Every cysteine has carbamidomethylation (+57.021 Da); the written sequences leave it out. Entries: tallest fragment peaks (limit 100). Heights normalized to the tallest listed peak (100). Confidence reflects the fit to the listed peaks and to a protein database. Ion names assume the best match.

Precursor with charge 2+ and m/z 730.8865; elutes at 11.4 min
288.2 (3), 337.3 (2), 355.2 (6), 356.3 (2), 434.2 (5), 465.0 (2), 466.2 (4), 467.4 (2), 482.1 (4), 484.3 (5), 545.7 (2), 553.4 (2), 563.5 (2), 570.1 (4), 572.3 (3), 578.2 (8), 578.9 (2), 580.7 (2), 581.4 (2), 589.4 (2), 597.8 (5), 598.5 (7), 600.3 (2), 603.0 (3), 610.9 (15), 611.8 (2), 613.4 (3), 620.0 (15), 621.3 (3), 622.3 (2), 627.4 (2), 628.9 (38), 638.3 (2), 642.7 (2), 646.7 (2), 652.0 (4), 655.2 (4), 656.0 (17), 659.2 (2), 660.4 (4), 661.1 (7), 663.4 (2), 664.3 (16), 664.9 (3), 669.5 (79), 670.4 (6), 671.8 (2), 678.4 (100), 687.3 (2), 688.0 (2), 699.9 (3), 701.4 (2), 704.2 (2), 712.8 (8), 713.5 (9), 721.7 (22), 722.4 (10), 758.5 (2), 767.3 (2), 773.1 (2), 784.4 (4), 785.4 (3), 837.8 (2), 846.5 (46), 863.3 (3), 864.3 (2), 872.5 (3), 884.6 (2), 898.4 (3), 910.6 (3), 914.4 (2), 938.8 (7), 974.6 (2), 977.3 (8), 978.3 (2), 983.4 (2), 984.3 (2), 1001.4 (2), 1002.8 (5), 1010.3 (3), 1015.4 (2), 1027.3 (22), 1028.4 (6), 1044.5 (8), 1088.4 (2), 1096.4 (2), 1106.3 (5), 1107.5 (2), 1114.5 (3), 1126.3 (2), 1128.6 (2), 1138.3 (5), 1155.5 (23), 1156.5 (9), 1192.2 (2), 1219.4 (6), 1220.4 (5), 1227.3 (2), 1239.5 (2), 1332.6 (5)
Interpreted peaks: {"355.2": "b3", "434.2": "y4", "466.2": "b4-H2O", "484.3": "b4", "578.2": "b10^2+", "628.9": "b11^2+", "655.2": "b6", "669.5": "b12-H2O^2+", "678.4": "b12^2+", "721.7": "parent-H2O^2+", "784.4": "b7", "863.3": "y8", "864.3": "y8 isotope", "898.4": "b8", "977.3": "y9", "978.3": "y9 isotope", "1010.3": "b9-NH3", "1027.3": "b9", "1028.4": "b9 isotope", "1088.4": "y10-H2O", "1106.3": "y10", "1107.5": "y10 isotope", "1155.5": "b10", "1156.5": "b10 isotope", "1219.4": "y11", "1220.4": "y11 isotope", "1239.5": "b11-NH3", "1332.6": "y12"}
Peptide: KIIENGENEKTVS (confident, 99%)
Formula: C61H105N17O24 | Cleavages seen: 12 of 12 | Protein match: Oligoribonuclease, mitochondrial (REXO2, Q9Y3B8) | Protein positions: 225-237 | Taxon: Homo sapiens | Observed mass: 1459.758 Da | Order not fixed by the main ion series: none

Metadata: The sample was sourced from Homo sapiens. Conditions of this sample: material: cultured cells; health: colorectal cancer; mixed cell lines: SW480 (non-metastatic) and SW620 (metastatic). Cleavage enzyme: trypsin. The data come from LTQ Orbitrap Velos. Fragments were measured at unit resolution, so match them within 0.5 m/z.